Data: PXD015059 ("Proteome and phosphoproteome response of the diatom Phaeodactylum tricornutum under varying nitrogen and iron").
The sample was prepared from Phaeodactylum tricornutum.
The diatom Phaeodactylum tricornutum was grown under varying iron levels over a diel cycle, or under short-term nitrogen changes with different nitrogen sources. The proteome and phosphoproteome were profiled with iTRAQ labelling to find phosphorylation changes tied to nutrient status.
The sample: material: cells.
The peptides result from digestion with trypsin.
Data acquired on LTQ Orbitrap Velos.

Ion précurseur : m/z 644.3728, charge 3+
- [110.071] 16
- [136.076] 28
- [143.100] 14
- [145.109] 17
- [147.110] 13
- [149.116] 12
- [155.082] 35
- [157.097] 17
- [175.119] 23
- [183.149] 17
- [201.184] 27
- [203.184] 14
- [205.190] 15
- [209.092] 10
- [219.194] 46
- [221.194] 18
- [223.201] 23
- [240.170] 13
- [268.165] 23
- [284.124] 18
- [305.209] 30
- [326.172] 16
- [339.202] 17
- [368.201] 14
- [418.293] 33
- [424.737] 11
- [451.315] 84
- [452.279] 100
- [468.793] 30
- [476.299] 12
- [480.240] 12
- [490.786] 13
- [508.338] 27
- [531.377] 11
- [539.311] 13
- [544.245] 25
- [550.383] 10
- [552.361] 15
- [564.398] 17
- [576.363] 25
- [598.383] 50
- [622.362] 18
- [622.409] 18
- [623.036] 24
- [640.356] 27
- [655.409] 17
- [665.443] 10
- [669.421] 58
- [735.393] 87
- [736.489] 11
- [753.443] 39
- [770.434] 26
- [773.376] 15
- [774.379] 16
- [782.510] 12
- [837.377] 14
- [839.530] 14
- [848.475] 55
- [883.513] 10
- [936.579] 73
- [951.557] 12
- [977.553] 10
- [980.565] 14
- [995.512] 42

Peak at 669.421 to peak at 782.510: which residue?
The gap is 113.089, which matches leucine or isoleucine (L/I), residue mass 113.084.

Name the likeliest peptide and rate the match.
* [iTRAQ8plex]-FPGELM[Oxidation]PGLAFK[iTRAQ8plex] (99%)

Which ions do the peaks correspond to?
internal PGL: 268.17
internal PGE: 284.12
whole tag: 305.21
internal PGLA: 339.20
y1: 451.32
b1: 452.28
y6++: 468.79
internal PGELM[Oxidation]: 544.25
y2: 598.38
p-CH4SO+++: 623.04
y3: 669.42
b4: 735.39
y4: 782.51
y5: 839.53
b5: 848.48
y6: 936.58
b6: 995.51

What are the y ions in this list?
y1, y2, y3, y4, y5 and y6.

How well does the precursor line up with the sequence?
Theoretical m/z = 644.3689, thus error = +6.1 ppm.

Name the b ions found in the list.
b1, b4, b5 and b6.

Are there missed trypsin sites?
No site was missed.